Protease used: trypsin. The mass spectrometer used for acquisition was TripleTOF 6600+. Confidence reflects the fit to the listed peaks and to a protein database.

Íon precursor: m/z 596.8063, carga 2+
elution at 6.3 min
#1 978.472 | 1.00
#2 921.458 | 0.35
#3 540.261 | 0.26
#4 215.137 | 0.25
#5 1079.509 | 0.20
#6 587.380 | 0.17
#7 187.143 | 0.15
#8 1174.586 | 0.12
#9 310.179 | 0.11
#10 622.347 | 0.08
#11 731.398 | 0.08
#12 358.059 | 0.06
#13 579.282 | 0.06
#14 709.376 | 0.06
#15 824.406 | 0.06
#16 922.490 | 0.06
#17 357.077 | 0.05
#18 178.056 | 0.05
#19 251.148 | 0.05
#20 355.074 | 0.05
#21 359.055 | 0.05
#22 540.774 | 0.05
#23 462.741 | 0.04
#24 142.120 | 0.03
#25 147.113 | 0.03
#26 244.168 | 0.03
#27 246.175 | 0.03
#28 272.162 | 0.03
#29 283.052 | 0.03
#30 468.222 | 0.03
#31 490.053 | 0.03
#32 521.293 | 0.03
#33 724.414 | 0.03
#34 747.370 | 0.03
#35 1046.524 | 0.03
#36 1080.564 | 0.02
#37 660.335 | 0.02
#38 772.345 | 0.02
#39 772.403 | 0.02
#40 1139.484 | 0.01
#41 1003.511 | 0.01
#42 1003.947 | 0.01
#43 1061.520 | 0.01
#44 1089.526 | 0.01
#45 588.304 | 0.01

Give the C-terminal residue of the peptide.
Lysine [K].

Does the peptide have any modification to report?
Nope.

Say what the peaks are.
978.47 [y10] | 921.46 [y9] | 540.26 [y11++] | 215.14 [b2] | 1079.51 [y11] | 187.14 [a2] | 622.35 [y6] | 709.38 [y7] | 824.41 [y8] | 147.11 [y1] | 244.17 [a3] | 272.16 [b3] | 521.29 [y5] | 1061.52 [y11-H2O] | 588.30 [prec-NH3++]

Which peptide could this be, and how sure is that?
1. ITGPDSTSSTVK [almost certain]

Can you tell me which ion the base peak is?
Identity of m/z 978.472: y10 - the last 10 residues (GPDSTSSTVK), charge 1+.

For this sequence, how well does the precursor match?
Theory gives m/z 596.8064; the error is then -0.2 ppm.